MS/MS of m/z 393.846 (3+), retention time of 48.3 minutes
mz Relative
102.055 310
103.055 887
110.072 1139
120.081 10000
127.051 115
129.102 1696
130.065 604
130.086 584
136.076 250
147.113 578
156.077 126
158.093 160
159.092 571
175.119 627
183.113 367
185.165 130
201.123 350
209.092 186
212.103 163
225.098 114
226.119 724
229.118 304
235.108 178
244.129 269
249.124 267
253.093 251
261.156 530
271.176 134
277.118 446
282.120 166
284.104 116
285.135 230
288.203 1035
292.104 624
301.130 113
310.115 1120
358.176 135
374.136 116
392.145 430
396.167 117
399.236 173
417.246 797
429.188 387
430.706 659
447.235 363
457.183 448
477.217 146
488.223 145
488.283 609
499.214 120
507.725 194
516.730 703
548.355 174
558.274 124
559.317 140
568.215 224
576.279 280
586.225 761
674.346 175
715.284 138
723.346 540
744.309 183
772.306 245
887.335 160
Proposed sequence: FGDHFEWNK (prob. 0.99)
Modified residues: none | Molecular formula: C56H70N14O15 | Bond coverage: 8 of 8
Peaks accounted for: 102.055 is E immonium, 110.072 is H immonium, 120.081 is F immonium, 129.102 is y1-H2O, 130.086 is y1-NH3, 147.113 is y1, 159.092 is W immonium, 225.098 is int(DH-CO), 244.129 is y2-NH3, 249.124 is int(FE-CO), 253.093 is int(DH), 261.156 is y2, 277.118 is int(FE), 285.135 is int(HF), 301.130 is int(WN), 310.115 is int(GDH), 429.188 is a4, 430.706 is y6(2+), 447.235 is y3, 457.183 is b4, 488.223 is y7(2+), 507.725 is y8-H2O(2+), 516.730 is y8(2+), 576.279 is y4, 715.284 is b6-H2O, 723.346 is y5

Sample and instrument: Sample source (organism): Homo sapiens. The spectra were recorded with HCD fragmentation.